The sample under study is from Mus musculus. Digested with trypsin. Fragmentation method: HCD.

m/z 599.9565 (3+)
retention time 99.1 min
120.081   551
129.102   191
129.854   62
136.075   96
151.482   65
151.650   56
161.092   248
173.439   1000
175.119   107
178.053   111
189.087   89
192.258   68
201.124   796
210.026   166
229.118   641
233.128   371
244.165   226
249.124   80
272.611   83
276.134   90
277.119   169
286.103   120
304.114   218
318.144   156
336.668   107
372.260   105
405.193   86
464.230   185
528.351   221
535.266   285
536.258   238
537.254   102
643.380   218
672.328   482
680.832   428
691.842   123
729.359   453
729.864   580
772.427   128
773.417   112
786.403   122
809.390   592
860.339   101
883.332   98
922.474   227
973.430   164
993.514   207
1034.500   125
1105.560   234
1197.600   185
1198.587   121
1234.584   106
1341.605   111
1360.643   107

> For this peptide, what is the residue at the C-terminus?
Lysine (K)

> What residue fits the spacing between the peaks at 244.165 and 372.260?
Between the peaks lies a gap of 128.095, matching lysine (K), for which the residue mass is 128.095.

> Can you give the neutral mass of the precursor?
1796.848 Da, from (m/z − 1.00728) × 3.

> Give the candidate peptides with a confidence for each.
- TSDIFEADFEN[+0.9840]GVKPK, probability 0.99

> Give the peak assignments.
ion	m/z
y2 +PK	244.165
y3 +K	372.260
y5 +GV	528.351
y6 +N[+0.9840]	643.380
y7 +E	772.427
y9 +DF	1034.500
y10 +A	1105.560
y11 +E	1234.584
b2 +TS	189.087
b3 +D	304.114
y1-H2O	129.102
b3-H2O	286.103
a2	161.092
imm F	120.081

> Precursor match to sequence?
Against the calculated m/z of 599.9562, the error is +0.5 ppm.

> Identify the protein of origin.
Unconventional prefoldin RPB5 interactor (Uri1, Q3TLD5), residues 185 to 200.

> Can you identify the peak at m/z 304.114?
The peak at m/z 304.114 comes from b3, that is, the first 3 residues (TSD), charge 1+.